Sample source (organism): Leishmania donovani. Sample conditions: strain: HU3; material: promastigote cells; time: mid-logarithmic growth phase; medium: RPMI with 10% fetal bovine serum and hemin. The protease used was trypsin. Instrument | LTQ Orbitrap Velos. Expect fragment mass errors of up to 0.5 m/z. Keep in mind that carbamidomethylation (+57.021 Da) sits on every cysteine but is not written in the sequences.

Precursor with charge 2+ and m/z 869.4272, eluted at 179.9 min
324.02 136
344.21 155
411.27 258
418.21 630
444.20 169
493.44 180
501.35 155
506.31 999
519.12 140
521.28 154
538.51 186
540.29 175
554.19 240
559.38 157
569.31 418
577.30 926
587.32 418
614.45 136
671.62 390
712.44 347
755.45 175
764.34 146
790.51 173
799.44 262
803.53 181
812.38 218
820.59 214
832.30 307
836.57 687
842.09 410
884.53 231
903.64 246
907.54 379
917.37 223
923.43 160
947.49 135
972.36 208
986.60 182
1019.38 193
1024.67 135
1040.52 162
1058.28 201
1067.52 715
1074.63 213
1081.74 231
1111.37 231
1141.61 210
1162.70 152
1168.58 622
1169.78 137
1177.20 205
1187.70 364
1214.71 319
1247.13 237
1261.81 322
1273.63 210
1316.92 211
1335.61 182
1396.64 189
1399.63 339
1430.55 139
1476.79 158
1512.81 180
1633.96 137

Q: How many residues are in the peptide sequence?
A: The peptide is 15 residues long.

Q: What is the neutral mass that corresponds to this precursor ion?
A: Using (m/z − 1.00728) × 2, the mass is 1736.840 Da.

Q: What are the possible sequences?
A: DLLDLTCACVASMIR [0.99]

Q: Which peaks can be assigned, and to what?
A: 506.31 [y4], 559.38 [y5-H2O], 577.30 [y5], 755.45 [y13^2], 836.57 [y7], 884.53 [b8-H2O], 907.54 [y8], 1067.52 [y9], 1168.58 [y10], 1396.64 [y12]